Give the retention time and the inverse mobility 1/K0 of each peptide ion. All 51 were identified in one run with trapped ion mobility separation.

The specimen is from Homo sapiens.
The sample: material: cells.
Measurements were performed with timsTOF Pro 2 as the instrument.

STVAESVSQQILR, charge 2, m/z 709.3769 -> 1/K0 0.976, RT 73.7 min
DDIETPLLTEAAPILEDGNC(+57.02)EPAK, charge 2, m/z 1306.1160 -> 1/K0 1.285, RT 104.5 min
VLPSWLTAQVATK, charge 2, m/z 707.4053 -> 1/K0 0.986, RT 89.4 min
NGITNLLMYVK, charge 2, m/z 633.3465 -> 1/K0 0.952, RT 98.2 min
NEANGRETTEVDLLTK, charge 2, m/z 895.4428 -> 1/K0 1.092, RT 54.3 min
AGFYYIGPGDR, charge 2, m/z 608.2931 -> 1/K0 0.886, RT 69.0 min
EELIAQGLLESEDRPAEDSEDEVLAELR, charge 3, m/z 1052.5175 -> 1/K0 1.043, RT 103.8 min
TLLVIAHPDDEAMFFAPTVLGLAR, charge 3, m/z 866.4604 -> 1/K0 1.126, RT 111.0 min
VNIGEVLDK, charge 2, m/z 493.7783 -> 1/K0 0.804, RT 64.8 min
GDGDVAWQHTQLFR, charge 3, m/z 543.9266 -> 1/K0 0.801, RT 71.6 min
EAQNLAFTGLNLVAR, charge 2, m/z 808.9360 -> 1/K0 1.042, RT 94.1 min
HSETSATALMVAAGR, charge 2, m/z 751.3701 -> 1/K0 0.977, RT 52.9 min
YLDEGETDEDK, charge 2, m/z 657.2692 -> 1/K0 0.932, RT 39.4 min
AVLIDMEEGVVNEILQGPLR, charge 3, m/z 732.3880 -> 1/K0 0.979, RT 117.0 min
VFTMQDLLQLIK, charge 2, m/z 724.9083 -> 1/K0 1.018, RT 114.9 min
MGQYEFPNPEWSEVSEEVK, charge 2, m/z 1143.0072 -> 1/K0 1.221, RT 95.2 min
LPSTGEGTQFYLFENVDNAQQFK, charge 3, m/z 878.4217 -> 1/K0 1.044, RT 99.6 min
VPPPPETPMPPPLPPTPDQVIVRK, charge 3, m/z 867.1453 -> 1/K0 0.972, RT 89.0 min
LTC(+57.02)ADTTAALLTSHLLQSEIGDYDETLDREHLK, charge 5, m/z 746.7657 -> 1/K0 0.952, RT 104.2 min
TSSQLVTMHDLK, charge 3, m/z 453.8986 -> 1/K0 0.763, RT 49.9 min
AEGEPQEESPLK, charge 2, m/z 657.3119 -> 1/K0 0.907, RT 42.7 min
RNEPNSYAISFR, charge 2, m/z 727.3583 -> 1/K0 0.986, RT 52.6 min
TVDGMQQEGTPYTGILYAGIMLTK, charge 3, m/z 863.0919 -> 1/K0 1.066, RT 108.6 min
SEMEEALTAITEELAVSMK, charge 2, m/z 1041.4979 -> 1/K0 1.180, RT 116.9 min
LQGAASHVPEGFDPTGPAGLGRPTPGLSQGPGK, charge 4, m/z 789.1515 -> 1/K0 0.975, RT 75.9 min
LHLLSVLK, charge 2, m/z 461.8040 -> 1/K0 0.826, RT 67.9 min
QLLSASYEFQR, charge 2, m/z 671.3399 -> 1/K0 0.953, RT 71.0 min
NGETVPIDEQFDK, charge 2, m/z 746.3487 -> 1/K0 0.977, RT 63.6 min
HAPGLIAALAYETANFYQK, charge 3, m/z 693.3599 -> 1/K0 0.965, RT 103.4 min
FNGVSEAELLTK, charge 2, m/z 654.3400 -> 1/K0 0.928, RT 75.2 min
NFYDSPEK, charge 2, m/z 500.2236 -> 1/K0 0.817, RT 42.4 min
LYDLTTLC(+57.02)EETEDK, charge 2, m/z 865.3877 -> 1/K0 1.065, RT 85.4 min
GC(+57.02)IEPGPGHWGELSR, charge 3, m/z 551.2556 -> 1/K0 0.801, RT 61.6 min
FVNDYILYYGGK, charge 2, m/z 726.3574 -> 1/K0 0.975, RT 87.7 min
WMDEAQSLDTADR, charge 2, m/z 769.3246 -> 1/K0 0.984, RT 66.6 min
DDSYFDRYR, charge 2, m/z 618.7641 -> 1/K0 0.906, RT 54.2 min
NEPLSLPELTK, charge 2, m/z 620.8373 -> 1/K0 0.904, RT 79.5 min
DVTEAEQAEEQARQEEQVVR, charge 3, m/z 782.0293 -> 1/K0 0.921, RT 70.3 min
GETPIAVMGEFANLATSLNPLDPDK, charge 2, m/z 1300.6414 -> 1/K0 1.341, RT 118.6 min
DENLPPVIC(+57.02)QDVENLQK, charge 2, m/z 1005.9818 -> 1/K0 1.143, RT 93.7 min
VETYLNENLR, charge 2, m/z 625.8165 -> 1/K0 0.912, RT 58.9 min
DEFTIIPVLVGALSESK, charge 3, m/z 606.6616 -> 1/K0 0.907, RT 115.8 min
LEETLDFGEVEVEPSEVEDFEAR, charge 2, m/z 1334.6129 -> 1/K0 1.312, RT 103.1 min
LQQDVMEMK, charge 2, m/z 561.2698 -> 1/K0 0.883, RT 50.6 min
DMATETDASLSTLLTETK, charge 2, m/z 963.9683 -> 1/K0 1.139, RT 100.6 min
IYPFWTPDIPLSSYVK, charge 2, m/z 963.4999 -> 1/K0 1.122, RT 109.8 min
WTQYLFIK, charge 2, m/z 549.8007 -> 1/K0 0.882, RT 86.8 min
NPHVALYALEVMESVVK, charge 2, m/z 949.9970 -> 1/K0 1.156, RT 108.9 min
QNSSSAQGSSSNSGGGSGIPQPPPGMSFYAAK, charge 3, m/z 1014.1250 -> 1/K0 1.035, RT 81.7 min
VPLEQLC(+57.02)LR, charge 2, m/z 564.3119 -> 1/K0 0.872, RT 71.1 min
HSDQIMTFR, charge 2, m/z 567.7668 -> 1/K0 0.883, RT 45.1 min